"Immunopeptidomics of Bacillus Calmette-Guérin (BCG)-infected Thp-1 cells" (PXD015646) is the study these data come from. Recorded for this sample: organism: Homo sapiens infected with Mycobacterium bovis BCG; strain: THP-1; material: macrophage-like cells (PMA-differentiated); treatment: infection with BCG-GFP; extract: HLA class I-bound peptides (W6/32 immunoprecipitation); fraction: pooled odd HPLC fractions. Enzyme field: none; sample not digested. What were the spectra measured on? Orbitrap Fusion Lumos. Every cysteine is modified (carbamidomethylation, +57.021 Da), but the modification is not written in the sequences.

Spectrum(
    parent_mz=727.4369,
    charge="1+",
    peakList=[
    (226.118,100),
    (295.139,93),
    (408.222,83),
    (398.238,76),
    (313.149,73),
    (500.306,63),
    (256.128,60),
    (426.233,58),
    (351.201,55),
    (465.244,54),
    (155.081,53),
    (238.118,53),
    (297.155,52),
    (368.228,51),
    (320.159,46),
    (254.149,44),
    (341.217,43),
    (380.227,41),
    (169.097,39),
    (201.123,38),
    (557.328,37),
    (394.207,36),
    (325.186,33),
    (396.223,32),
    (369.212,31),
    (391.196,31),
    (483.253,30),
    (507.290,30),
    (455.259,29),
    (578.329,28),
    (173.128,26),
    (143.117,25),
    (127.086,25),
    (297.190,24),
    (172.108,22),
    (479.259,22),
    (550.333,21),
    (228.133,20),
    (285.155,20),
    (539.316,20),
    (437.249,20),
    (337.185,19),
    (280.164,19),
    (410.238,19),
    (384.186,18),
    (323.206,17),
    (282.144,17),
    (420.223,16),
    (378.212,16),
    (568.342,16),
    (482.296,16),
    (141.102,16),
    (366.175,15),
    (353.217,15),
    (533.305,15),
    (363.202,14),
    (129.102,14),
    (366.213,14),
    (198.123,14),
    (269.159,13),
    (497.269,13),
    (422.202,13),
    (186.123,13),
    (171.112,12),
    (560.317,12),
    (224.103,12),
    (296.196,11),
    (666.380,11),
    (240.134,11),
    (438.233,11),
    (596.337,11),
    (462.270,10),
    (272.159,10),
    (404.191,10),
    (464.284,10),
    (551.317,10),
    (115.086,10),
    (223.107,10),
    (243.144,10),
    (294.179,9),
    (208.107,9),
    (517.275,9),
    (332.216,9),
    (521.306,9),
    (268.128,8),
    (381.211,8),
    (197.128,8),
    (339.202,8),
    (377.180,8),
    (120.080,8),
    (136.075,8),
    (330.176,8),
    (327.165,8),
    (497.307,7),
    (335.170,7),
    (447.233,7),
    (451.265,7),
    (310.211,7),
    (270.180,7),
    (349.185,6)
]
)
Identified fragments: {"y3 +SIL": 332.216, "y5 +PA": 500.306, "y6 +G": 557.328, "b2 +AV": 171.112, "b3 +G": 228.133, "b4 +P": 325.186, "b5 +A": 396.223, "b6 +S": 483.253, "b7 +I": 596.337, "y5-H2O": 482.296, "y6-H2O": 539.316, "b5-H2O": 378.212, "b6-H2O": 465.244, "b7-H2O": 578.329, "a2": 143.117, "a4": 297.190, "a5": 368.228, "a6": 455.259, "a7": 568.342}
Rank 1: AVGPASIL
Match confidence: 0.95
Modified residues: none
Formula: C33H58N8O10
Monoisotopic mass: 726.4276 Da
Intensity explained: 22%
Bond coverage: 6 of 7
Source protein: Zinc finger Ran-binding domain-containing protein 2 (ZRANB2, O95218)
Precursor neutral mass: 726.430 Da